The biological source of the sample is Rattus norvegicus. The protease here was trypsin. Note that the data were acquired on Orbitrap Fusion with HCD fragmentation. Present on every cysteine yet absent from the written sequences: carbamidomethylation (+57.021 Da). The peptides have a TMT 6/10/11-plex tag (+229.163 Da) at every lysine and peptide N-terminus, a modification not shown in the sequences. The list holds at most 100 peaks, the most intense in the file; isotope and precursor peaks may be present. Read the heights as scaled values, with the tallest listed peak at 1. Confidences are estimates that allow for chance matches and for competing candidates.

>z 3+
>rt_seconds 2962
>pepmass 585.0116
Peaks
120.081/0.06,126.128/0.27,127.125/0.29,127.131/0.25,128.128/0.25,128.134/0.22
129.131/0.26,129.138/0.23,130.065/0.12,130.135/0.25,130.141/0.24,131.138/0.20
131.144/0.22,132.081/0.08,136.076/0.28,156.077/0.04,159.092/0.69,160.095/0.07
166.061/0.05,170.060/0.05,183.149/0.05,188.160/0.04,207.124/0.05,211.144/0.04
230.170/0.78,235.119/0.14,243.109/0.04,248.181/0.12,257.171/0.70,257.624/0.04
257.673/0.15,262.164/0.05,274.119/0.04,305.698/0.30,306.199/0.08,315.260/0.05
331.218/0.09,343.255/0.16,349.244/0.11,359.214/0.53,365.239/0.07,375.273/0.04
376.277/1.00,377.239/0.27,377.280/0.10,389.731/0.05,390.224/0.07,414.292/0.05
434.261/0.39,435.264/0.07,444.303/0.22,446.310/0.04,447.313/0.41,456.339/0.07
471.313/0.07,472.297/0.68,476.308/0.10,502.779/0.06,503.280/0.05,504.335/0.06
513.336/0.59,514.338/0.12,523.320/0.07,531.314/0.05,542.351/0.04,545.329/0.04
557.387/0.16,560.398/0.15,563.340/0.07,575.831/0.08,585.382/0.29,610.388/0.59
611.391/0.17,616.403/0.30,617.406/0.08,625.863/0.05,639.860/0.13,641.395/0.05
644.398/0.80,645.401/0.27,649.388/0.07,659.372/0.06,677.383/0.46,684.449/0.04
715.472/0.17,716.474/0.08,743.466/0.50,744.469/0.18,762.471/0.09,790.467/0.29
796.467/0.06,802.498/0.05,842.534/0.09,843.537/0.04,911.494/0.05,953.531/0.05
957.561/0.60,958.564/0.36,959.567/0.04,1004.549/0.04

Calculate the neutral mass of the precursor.
1752.013 Da, calculated as (m/z − 1.00728) × 3.

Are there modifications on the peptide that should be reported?
None.

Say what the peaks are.
376.277 is y1, 513.336 is y2, 257.171 is y2^2, 610.388 is y3, 305.698 is y3^2, 796.467 is y4, 911.494 is y5, 377.239 is b1, 434.261 is b2, 531.314 is b3, 644.398 is b4, 743.466 is b5, 842.534 is b6, 957.561 is b7, 390.224 is y4-NH3^2, 349.244 is a1, 616.403 is a4, 715.472 is a5, 183.149 is int PL-CO, 207.124 is int PH-CO, 211.144 is int PL, 235.119 is int PH, 120.081 is imm(F), 159.092 is imm(W), 230.170 is cleaved tag, 126.128 is reporter ion, 127.125 is reporter ion, 127.131 is reporter ion, 128.128 is reporter ion, 128.134 is reporter ion, 129.131 is reporter ion, 129.138 is reporter ion, 130.135 is reporter ion, 130.141 is reporter ion, 131.138 is reporter ion, 131.144 is reporter ion, 160.095 is imm(W) 13C, 257.673 is y2^2 13C, 306.199 is y3^2 13C, 377.280 is y1 13C, 435.264 is b2 13C, 514.338 is y2 13C, 611.391 is y3 13C, 617.406 is a4 13C, 645.401 is b4 13C, 716.474 is a5 13C, 744.469 is b5 13C, 843.537 is b6 13C, 958.564 is b7 13C, 959.567 is b7 13C2

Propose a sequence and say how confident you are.
FGPLVVDWPHK
Reliability: secure

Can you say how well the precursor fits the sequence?
Since the calculated m/z is 585.0116, the error works out to +0.1 ppm.

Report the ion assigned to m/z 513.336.
For m/z 513.336, the assignment is y2: the last 2 residues (HK), charge 1+.

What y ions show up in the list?
y1, y2, y3, y4 and y5.

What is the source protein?
Cytoplasmic polyadenylation element binding protein 2 (Cpeb2, A0ABK0LST5), residues 802 to 812; the same sequence is also encoded elsewhere (other genes: 1).